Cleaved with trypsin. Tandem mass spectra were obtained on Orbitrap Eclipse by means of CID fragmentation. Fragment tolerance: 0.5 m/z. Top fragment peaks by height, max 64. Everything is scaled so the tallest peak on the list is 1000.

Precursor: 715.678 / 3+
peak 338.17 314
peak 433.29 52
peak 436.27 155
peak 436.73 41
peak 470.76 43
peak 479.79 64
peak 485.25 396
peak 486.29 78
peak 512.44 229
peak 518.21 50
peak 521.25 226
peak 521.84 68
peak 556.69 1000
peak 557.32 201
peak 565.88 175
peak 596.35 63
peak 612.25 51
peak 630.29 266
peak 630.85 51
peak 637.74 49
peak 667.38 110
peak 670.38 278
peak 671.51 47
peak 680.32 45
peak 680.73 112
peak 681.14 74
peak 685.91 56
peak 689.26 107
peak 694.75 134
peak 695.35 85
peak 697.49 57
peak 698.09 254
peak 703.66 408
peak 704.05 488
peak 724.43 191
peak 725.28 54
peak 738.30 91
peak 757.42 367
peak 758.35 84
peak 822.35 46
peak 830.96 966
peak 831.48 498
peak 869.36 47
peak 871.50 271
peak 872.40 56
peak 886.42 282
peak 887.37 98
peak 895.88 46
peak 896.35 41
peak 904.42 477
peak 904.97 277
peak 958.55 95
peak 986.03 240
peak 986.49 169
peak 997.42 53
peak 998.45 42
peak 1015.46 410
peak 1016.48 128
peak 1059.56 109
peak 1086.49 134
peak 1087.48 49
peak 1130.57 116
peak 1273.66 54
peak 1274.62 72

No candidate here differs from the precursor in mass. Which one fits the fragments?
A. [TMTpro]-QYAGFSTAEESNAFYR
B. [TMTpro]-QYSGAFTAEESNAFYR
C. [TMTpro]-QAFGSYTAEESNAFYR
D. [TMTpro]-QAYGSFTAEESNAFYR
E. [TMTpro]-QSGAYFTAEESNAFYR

A fits best.

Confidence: confident, 99%
Interpreted peaks: 556.69 b8-H2O++; 830.96 b13++; 904.42 b14++; 1015.46 y8; 485.25 y3; 757.42 y6; 338.17 y2; 886.42 y7; 670.38 y5; 871.50 b5; 630.29 b9++; 986.03 b15++; 724.43 b4; 565.88 b8++; 436.27 b5++; 1086.49 y9; 694.75 b10++; 1016.48 y8 iso1; 1130.57 b8; 667.38 b3; 1059.56 b7; 887.37 y7 iso1; 958.55 b6; 738.30 b11++; 758.35 y6 iso1; 486.29 y3 iso1; 1274.62 y11; 596.35 b2; 872.40 b5 iso1; 685.91 b10-H2O++; 725.28 b4 iso1; 997.42 y8-H2O; 433.29 b1; 637.74 y11++; 1087.48 y9 iso1; 671.51 y5 iso1; 869.36 y7-NH3